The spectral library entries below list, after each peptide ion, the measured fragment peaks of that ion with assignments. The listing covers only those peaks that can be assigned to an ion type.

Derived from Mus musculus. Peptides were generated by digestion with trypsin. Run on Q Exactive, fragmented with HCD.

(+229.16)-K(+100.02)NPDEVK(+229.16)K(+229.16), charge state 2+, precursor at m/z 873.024
picco 230.1702: 100 = cleaved tag, picco 376.2758: 28 = y1+, picco 458.2810: 34 = b1+, picco 481.3257: 13 = y4++,
picco 544.3309: 7 = a2+, picco 572.3246: 30 = b2+, picco 587.3649: 6 = y6++, picco 644.3883: 6 = y7++,
picco 644.8878: 6 = y7++ isotope, picco 733.5323: 17 = y2+, picco 784.4037: 27 = b4+, picco 832.6021: 14 = y3+,
picco 864.5126: 9 = parent-NH3++, picco 913.4403: 12 = b5+, picco 943.6345: 5 = y4-H2O+, picco 961.6436: 24 = y4+,
picco 1012.5121: 6 = b6+, picco 1173.7260: 22 = y6+, picco 1287.7621: 8 = y7+, picco 1369.7686: 6 = b7+
Assignment confidence: 90%